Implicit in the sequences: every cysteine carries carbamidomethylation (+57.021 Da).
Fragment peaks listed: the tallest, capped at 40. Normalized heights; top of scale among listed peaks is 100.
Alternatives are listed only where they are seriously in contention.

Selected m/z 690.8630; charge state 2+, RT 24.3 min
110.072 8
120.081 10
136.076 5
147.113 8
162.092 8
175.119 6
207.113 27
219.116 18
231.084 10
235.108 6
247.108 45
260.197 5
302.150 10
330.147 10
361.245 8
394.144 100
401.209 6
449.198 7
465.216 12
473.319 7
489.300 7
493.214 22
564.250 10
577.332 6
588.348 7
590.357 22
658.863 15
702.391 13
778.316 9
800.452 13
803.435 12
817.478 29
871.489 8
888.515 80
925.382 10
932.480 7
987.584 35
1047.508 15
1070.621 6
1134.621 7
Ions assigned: 147.113 y1 +K | 260.197 y2 +L | 361.245 y3 +T | 489.300 y4 +Q | 590.357 y5 +T | 817.478 y7 +QV | 888.515 y8 +A | 987.584 y9 +V | 1134.621 y10 +M[Oxidation] | 247.108 b2 +[Delta:H(2)C(2)]-YG | 394.144 b3 +M[Oxidation] | 493.214 b4 +V | 564.250 b5 +A | 800.452 y7-NH3 | 871.489 y8-NH3 | 1070.621 y10-CH4SO | 330.147 b3-CH4SO | 162.092 a1 | 219.116 a2 | 465.216 a4 | 658.863 precursor-CH4SO++ | 136.076 Y immonium
Plausible peptides:
1. [Delta:H(2)C(2)]-YGM[Oxidation]VAQVTQTLK (good)
Mods: an acetaldehyde adduct on the N-terminus and oxidation on M3; Protein match: Apolipoprotein B-100 (APOB, P04114); Protein positions: 276-287

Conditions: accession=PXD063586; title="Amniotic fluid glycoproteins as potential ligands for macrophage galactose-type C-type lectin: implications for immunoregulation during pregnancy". The sample material stems from Homo sapiens. Experimental condition: material: amniotic fluid. Proteins were subjected to digestion with trypsin. These spectra were measured on Orbitrap Exploris 480.